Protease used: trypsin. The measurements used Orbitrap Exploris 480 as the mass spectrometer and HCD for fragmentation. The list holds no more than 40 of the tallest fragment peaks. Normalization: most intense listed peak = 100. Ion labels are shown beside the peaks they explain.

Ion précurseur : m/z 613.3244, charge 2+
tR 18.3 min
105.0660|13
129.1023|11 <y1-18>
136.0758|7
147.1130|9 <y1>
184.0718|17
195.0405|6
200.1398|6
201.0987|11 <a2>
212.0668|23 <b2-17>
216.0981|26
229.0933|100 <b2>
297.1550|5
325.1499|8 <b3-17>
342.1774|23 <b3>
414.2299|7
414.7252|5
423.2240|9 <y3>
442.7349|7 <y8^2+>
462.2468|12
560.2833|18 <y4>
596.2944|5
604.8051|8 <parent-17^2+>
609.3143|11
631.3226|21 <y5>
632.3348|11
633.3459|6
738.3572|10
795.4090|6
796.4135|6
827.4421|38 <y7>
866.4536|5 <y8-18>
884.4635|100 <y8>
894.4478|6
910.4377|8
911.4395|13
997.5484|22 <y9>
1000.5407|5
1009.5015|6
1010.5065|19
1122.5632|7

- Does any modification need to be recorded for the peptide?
  Negative.

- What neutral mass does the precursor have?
  With 1.00728 as the proton mass, (m/z − 1.00728) × 2 = 1224.634 Da.

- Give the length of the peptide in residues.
  Its length is 11 residues.

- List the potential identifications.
  NNIGPVAHFEK - 0.99

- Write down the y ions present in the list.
  y1, y3, y4, y5, y7, y8 and y9.

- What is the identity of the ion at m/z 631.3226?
  The ion observed at m/z 631.3226 is y5. It represents the last 5 residues (AHFEK), charge 1+.

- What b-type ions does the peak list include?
  b2 and b3.